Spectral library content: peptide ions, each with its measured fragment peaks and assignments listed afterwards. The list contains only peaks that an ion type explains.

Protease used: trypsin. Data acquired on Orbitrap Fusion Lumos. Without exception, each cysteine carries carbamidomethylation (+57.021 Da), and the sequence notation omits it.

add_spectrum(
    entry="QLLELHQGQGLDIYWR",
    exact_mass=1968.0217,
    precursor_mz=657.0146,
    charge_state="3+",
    ions={101.071: (12, "a1"), 110.071: (35, "imm. H"), 175.118: (20, "y1"), 214.155: (37, "a2"), 224.139: (20, "b2-H2O"), 243.133: (14, "LE internal"), 251.150: (16, "LH internal"), 266.124: (15, "HQ internal"), 338.206: (13, "b3-NH3"), 344.170: (13, "y2-NH3"), 361.198: (17, "y2"), 466.264: (27, "b4-H2O"), 524.260: (54, "y3"), 579.349: (28, "b5-H2O"), 637.344: (83, "y4"), 716.405: (30, "b6-H2O"), 752.371: (100, "y5"), 844.470: (14, "b7-H2O"), 902.472: (12, "b8-NH3"), 922.476: (71, "y7"), 1050.532: (17, "y8"), 1086.559: (17, "b10-H2O"), 1087.547: (23, "b10-NH3"), 1090.537: (17, "y9-NH3"), 1107.555: (94, "y9"), 1218.590: (23, "y10-NH3"), 1235.613: (46, "y10"), 1372.671: (51, "y11"), 1485.754: (18, "y12"), 1596.777: (16, "y13-H2O"), 1614.795: (13, "y13"), 1710.864: (21, "y14-NH3"), 1727.884: (45, "y14")}
)
Assignment confidence: 0.99

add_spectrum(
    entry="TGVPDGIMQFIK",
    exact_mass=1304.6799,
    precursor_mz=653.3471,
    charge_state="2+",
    ions={120.080: (4, "imm. F"), 129.102: (5, "y1-H2O"), 130.086: (4, "y1-NH3"), 147.113: (8, "y1"), 159.076: (20, "b2"), 185.092: (4, "PD-CO internal"), 213.087: (8, "PD internal"), 258.145: (6, "b3"), 260.104: (3, "MQ internal"), 260.196: (3, "y2"), 270.108: (7, "PDG internal"), 337.187: (5, "b4-H2O"), 355.198: (9, "b4"), 383.194: (6, "PDGI internal"), 407.172: (3, "MQF internal"), 407.265: (7, "y3"), 514.233: (5, "PDGIM internal"), 515.776: (3, "y9-H2O++"), 518.299: (3, "y4-NH3"), 535.322: (7, "y4"), 642.291: (9, "PDGIMQ internal"), 666.364: (22, "y5"), 836.468: (28, "y7"), 951.493: (32, "y8"), 1048.547: (100, "y9")}
)
Assignment confidence: 0.99